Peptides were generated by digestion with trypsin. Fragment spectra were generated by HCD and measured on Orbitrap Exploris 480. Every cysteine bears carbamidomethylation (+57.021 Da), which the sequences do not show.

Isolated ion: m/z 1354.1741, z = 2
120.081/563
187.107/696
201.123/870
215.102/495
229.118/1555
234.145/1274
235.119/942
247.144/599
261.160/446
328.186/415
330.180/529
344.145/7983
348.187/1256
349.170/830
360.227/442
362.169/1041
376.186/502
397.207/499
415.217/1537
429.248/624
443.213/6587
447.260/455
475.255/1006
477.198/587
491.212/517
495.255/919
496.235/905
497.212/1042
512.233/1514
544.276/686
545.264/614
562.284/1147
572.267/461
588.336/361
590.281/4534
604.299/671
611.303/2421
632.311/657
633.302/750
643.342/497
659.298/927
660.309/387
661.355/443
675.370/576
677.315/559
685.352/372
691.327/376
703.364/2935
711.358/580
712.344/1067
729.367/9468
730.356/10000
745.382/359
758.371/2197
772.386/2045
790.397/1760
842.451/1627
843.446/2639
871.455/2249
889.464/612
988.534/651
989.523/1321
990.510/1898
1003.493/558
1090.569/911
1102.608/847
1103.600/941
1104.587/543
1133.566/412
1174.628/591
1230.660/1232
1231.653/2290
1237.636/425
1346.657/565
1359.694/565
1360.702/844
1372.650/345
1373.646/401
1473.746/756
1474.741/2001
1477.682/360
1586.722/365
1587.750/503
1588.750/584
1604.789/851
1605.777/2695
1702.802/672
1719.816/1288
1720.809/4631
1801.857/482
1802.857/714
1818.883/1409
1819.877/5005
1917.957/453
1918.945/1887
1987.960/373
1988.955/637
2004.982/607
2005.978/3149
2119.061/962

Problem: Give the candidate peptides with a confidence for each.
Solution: DLDVFLSVVDMNEGALFLPHFNSK
Assignment confidence: 99%

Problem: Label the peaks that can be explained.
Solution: 729.367 (y6), 344.145 (b3), 443.213 (b4), 590.281 (b5), 703.364 (b6), 871.455 (b8-H2O), 772.386 (b7-H2O), 790.397 (b7), 842.451 (y7), 229.118 (b2), 415.217 (a4), 1818.883 (y16), 989.523 (y8), 1719.816 (y15), 234.145 (y2), 348.187 (y3), 1230.660 (y11), 562.284 (a5), 712.344 (y6-NH3), 362.169 (DVF internal), 475.255 (LDVF internal), 235.119 (PH internal), 495.255 (y4), 201.123 (a2), 1604.789 (y14), 1102.608 (y9), 1360.702 (y12 13C), 1473.746 (y13), 1802.857 (y16-NH3 13C), 187.107 (SV internal), 632.311 (y5), 988.534 (b9), 1988.955 (y18-NH3 13C), 889.464 (b8), 2004.982 (y18), 247.144 (VF internal), 711.358 (y6-H2O), 675.370 (a6), 1359.694 (y12), 120.081 (imm F), 330.180 (y3-H2O), 215.102 (DV internal), 1801.857 (y16-NH3), 572.267 (b5-H2O), 447.260 (VFLS internal), 1917.957 (y17), 261.160 (FL internal), 360.227 (VFL internal), 328.186 (LDV internal), 1987.960 (y18-NH3), 685.352 (b6-H2O), 1477.682 (b13)

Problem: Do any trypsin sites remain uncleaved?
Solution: Zero.

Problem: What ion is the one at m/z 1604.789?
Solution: m/z 1604.789 is identified as y14, representing the last 14 residues (MNEGALFLPHFNSK), charge 1+.

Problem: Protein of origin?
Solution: Beta-conglycinin alpha' subunit (CG-1, P11827, Glycine max), residues 451 to 474 (other genes whose proteins hold it: 4).